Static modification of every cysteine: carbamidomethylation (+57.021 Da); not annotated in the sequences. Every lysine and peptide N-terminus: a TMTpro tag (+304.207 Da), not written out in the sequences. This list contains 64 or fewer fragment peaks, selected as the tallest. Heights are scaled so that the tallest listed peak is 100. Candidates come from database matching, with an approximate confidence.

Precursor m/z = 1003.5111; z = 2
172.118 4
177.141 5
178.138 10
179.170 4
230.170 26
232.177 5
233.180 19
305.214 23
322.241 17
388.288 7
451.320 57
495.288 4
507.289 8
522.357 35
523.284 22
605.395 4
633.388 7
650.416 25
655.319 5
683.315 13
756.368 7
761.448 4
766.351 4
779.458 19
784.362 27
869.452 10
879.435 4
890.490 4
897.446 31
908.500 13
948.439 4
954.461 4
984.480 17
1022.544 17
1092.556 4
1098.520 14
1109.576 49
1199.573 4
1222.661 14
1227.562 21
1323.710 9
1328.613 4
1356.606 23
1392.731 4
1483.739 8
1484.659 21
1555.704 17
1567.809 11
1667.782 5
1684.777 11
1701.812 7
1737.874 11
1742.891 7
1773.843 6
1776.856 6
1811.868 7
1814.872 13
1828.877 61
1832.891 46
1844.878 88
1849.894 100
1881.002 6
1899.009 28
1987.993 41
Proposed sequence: W(diox)CTISNEEQAK, very likely
Calculated mass: 2005.0072 Da; Error: +0.2 ppm; Bond coverage: 10 of 10; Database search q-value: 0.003; Order not fixed by the main ion series: none
Fragment assignments: 451.320 -> y1 | 522.357 -> y2 | 650.416 -> y3 | 779.458 -> y4 | 908.500 -> y5 | 1022.544 -> y6 | 1109.576 -> y7 | 1222.661 -> y8 | 1323.710 -> y9 | 1483.739 -> y10 | 523.284 -> b1 | 683.315 -> b2 | 784.362 -> b3 | 897.446 -> b4 | 984.480 -> b5 | 1098.520 -> b6 | 1227.562 -> b7 | 1356.606 -> b8 | 1484.659 -> b9 | 1555.704 -> b10 | 633.388 -> y3-NH3 | 761.448 -> y4-H2O | 890.490 -> y5-H2O | 1092.556 -> y7-NH3 | 766.351 -> b3-H2O | 879.435 -> b4-H2O | 495.288 -> a1 | 655.319 -> a2 | 756.368 -> a3 | 869.452 -> a4 | 1199.573 -> a7 | 1328.613 -> a8 | 305.214 -> whole tag

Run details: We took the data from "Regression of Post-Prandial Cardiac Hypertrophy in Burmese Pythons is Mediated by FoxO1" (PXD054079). Origin (species): Python bivittatus. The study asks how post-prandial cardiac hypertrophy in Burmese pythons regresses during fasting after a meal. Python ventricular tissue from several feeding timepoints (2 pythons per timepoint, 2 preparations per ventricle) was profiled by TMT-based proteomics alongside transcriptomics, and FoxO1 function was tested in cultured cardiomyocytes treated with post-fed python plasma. Recorded for this sample: material: heart ventricle tissue; mixed: pooled feeding timepoints (TMT multiplex). Peptides were generated by digestion with trypsin. Mass spectrometer: Q Exactive HF-X. Peaks come from MaxQuant's processed lists, in which most multiply charged fragments are given as 1+.